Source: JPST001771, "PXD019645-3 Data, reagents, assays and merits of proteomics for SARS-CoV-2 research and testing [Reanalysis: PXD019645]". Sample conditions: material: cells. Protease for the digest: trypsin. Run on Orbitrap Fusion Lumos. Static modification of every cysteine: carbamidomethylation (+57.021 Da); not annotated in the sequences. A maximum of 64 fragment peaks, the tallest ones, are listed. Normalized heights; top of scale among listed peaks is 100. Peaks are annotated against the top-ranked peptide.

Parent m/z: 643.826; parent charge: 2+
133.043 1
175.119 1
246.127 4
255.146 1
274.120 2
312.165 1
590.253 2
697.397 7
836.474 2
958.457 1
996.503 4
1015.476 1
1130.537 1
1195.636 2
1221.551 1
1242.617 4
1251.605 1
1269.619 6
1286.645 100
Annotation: 175.12 [y1], 697.40 [y7], 274.12 [b2], 590.25 [b4], 958.46 [b8], 1015.48 [b9], 255.15 [y2-NH3], 312.17 [y3-NH3], 836.47 [y8-NH3], 996.50 [y9-NH3], 133.04 [a1], 246.13 [a2], 1286.65 [precursor]
Sequence: CLCRPGLTGPR
Match confidence: 0.99
Elemental formula: C52H91N19O15S2
Intensity explained: 89%
Bond coverage: 5 of 10
Observed mass: 1285.637 Da
Order not fixed by the main ion series: C1-L2, C3-R4, P5-T8